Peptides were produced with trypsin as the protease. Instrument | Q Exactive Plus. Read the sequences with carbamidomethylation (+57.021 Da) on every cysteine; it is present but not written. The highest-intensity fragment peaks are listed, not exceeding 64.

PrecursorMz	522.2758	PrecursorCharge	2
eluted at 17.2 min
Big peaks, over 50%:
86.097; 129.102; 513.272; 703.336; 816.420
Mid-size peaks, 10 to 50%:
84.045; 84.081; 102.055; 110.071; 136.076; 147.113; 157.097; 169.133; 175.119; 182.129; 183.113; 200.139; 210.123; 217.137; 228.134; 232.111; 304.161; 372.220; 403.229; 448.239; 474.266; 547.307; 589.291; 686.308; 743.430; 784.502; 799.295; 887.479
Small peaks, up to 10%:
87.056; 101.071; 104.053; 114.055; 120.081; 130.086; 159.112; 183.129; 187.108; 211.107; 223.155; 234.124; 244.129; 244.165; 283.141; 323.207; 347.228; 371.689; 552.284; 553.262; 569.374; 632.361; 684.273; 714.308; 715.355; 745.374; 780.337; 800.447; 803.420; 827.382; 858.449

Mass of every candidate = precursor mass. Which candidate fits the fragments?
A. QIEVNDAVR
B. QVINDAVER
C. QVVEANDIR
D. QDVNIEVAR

Answer: B
b and y ions matched in the spectrum: 1 for A, 8 for B, 4 for C and 3 for D.

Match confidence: very strong, 99%
Fragment matches: 86.097 -> L/I immonium, 513.272 -> p-H2O++, 816.420 -> y7, 703.336 -> y6, 200.139 -> a2, 474.266 -> y4, 175.119 -> y1, 589.291 -> y5, 210.123 -> b2-H2O, 228.134 -> b2, 102.055 -> E immonium, 304.161 -> y2, 84.045 -> E-H2O immonium, 403.229 -> y3, 686.308 -> y6-NH3, 211.107 -> b2-NH3, 553.262 -> b5-NH3, 101.071 -> a1, 87.056 -> N immonium, 323.207 -> b3-H2O